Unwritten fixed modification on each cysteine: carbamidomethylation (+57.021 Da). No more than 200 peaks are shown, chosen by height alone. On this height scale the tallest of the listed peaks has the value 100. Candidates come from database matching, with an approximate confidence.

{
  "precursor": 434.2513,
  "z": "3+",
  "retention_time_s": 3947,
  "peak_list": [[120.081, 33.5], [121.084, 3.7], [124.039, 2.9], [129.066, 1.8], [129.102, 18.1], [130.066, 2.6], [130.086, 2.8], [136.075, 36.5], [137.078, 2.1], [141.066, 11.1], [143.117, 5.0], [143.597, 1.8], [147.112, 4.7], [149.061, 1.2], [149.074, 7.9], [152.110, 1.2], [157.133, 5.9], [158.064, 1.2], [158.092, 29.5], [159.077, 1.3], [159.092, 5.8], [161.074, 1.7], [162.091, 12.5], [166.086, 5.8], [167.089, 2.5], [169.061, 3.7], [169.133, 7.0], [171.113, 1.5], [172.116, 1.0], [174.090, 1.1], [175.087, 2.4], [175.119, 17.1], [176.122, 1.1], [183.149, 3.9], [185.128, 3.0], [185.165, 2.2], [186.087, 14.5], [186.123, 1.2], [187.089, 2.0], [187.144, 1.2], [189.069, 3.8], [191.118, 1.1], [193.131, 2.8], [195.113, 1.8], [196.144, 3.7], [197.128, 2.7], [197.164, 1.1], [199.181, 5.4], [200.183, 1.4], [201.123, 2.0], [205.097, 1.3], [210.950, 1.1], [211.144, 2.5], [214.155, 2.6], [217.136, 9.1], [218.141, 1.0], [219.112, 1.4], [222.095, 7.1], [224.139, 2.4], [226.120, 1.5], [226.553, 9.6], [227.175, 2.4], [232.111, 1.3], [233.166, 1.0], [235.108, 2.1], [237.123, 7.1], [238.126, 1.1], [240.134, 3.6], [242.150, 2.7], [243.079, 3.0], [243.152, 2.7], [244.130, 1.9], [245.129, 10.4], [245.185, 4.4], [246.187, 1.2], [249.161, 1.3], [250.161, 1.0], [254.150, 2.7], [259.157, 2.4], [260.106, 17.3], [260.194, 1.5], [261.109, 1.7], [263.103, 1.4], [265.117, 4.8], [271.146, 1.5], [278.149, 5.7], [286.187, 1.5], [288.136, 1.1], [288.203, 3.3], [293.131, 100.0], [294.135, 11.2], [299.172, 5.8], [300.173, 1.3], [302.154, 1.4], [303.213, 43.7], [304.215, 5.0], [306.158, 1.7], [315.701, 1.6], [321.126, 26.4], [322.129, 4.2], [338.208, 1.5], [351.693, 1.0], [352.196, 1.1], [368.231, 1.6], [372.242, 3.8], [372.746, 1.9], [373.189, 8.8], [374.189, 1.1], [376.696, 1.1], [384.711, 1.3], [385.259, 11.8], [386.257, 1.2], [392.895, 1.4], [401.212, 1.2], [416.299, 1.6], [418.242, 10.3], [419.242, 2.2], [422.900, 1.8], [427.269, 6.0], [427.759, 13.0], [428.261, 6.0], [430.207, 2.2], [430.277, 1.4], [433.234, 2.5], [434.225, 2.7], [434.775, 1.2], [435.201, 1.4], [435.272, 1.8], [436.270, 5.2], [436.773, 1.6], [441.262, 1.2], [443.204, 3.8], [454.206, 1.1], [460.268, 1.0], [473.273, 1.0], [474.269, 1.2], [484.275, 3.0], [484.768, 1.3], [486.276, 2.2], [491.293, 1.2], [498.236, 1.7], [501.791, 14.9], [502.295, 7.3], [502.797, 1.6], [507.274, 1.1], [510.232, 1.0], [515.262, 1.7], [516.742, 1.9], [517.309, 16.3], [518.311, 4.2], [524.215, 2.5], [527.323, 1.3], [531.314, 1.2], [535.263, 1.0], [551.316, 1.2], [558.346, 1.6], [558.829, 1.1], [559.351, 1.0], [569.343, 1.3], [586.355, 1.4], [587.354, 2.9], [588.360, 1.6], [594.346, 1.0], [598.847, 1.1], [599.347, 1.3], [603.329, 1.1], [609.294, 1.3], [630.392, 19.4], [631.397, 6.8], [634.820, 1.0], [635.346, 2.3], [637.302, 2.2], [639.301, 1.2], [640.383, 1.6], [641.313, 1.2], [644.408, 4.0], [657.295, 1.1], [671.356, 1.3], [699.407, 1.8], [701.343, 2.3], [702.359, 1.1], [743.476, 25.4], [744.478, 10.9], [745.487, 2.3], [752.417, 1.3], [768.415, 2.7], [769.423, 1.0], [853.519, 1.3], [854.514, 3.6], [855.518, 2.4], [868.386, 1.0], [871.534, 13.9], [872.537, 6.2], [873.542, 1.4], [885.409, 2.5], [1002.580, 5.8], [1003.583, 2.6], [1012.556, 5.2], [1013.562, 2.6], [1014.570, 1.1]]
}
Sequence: NAIMQLLVDKR, probability 0.99
Precursor error: -0.9 ppm | Matched intensity: 36% | Cleavages seen: 9 of 10 | From protein: ATPase family protein associated with various cellular activities (AAA) (Ferpe_1504, H9UDI0) | Protein's organism: Fervidobacterium pennivorans | Neutral mass: 1299.732 Da
Fragment ions: 143.597 y2-NH3++, 152.110 y2++, 158.092 a2, 169.061 b2-NH3, 175.119 y1, 176.122 y1 isotope, 186.087 b2, 187.089 b2 isotope, 259.157 y4++, 286.187 y2-NH3, 299.172 b3, 300.173 b3 isotope, 303.213 y2, 304.215 y2 isotope, 315.701 y5++, 372.242 y6++, 372.746 y6++ isotope, 373.189 internal IMQ, 374.189 internal IMQ isotope, 401.212 y3-NH3, 418.242 y3, 419.242 y3 isotope, 427.269 y7-H2O++, 427.759 y7-NH3++, 428.261 y7-NH3++ isotope, 430.207 b4, 436.270 y7++, 436.773 y7++ isotope, 486.276 internal IMQL, 501.791 y8++, 502.295 y8++ isotope, 502.797 y8++ 2nd isotope, 517.309 y4, 518.311 y4 isotope, 630.392 y5, 631.397 y5 isotope, 671.356 b6, 743.476 y6, 744.478 y6 isotope, 745.487 y6 2nd isotope, 853.519 y7-H2O, 854.514 y7-NH3, 855.518 y7-NH3 isotope, 871.534 y7, 872.537 y7 isotope, 873.542 y7 2nd isotope, 1002.580 y8, 1003.583 y8 isotope

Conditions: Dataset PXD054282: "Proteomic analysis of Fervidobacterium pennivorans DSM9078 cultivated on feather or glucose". Sampled organism(s): Fervidobacterium pennivorans DSM 9078. Sample conditions: strain: DSM 9078; genome: CP003260. The protein sample was treated with trypsin for digestion. Data acquired on Orbitrap Exploris 480.